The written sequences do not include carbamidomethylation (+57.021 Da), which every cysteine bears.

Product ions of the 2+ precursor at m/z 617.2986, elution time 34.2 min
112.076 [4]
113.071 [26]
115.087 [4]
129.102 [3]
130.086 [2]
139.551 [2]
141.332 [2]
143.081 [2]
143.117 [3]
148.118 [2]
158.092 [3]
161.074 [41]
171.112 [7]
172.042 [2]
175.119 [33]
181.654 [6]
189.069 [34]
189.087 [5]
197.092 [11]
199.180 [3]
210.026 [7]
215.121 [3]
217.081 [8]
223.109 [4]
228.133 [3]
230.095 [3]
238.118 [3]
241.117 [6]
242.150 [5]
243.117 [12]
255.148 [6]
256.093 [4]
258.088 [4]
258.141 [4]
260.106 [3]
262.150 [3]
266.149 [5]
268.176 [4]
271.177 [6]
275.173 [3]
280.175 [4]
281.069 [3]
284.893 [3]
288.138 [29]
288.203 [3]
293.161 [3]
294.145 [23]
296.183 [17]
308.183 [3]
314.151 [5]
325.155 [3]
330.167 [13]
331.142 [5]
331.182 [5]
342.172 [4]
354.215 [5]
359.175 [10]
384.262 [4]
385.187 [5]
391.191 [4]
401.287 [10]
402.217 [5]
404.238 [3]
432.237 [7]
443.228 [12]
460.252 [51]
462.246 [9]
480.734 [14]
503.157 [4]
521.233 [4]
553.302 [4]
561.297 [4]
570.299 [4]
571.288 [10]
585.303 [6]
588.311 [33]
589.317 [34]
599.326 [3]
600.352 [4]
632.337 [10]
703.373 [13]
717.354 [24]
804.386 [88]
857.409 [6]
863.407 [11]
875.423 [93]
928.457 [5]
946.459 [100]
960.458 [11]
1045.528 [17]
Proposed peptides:
1. GMVAASEQPTSR (prob. 99%)
Modified residues: none
Precursor error: +0.6 ppm
Matched intensity: 61%
Bond coverage: 9 of 11
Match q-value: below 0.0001
Species: Mycobacterium tuberculosis
Stretches of unproven order: G1-M2, P9-T10
Ions assigned: int. AA-28 (115.087), int. AA (143.081), int. VA-28 (143.117), y1-17 (158.092), a2 (161.074), int. VA (171.112), y1 (175.119), b2 (189.069), int. TS (189.087), int. SE (217.081), int. VAA (242.150), y2 (262.150), b3 (288.138), a4 (331.182), b4 (359.175), y4-17 (443.228), y4 (460.252), y5-18 (570.299), y5-17 (571.288), y5 (588.311), y6 (717.354), y7 (804.386), y8-18 (857.409), y8 (875.423), y9-18 (928.457), y9 (946.459), y10 (1045.528)

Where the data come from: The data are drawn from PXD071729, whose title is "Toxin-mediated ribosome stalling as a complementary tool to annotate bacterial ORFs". Species of origin: Mycobacterium tuberculosis H37Rv. The protease here was trypsin. These spectra were measured on Orbitrap Eclipse.